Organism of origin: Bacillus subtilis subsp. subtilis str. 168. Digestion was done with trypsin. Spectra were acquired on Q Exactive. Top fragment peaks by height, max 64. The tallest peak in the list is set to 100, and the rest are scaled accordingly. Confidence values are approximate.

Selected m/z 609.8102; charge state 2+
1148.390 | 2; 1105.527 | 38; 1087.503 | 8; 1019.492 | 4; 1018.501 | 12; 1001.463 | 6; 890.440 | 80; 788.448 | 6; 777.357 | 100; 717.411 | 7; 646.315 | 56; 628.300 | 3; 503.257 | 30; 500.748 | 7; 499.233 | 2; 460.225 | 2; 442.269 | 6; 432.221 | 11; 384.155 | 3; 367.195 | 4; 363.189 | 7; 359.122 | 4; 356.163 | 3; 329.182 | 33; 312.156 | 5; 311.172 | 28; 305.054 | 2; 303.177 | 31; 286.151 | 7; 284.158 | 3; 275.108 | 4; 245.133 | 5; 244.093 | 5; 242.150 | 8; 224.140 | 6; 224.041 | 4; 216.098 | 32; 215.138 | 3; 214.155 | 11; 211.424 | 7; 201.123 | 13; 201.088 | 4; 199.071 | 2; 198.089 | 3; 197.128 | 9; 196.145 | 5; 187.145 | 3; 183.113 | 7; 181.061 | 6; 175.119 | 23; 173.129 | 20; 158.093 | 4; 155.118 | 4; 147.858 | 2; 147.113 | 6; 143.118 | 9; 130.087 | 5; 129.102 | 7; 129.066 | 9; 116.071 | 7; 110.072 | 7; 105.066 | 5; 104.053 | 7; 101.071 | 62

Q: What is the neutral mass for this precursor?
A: 1217.606 Da. Working: subtract the proton mass 1.00728 from the m/z, then multiply by 2.

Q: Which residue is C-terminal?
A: It is arginine (R).

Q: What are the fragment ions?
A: 101.071 [Imm-Q], 104.053 [Imm-M], 158.093 [y1-NH3], 173.129 [a2], 175.119 [y1], 183.113 [b2-H2O], 198.089 [int. SQ-H2O], 201.088 [int. AE], 201.123 [b2], 214.155 [int. QL-CO], 216.098 [int. SQ], 242.150 [int. QL], 245.133 [int. LM], 275.108 [int. ME[+14.0157]], 286.151 [y2-NH3], 303.177 [y2], 311.172 [b3-H2O], 312.156 [b3-NH3], 329.182 [b3], 432.221 [y3], 442.269 [b4], 460.225 [int. SQLM], 500.748 [y8-H2O^2+], 503.257 [y4], 628.300 [y5-H2O], 646.315 [y5], 777.357 [y6], 890.440 [y7], 1018.501 [y8], 1105.527 [y9]

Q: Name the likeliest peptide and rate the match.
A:
1) ISQLME[+14.0157]AEQR 0.90

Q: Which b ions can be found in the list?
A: b2, b3 and b4.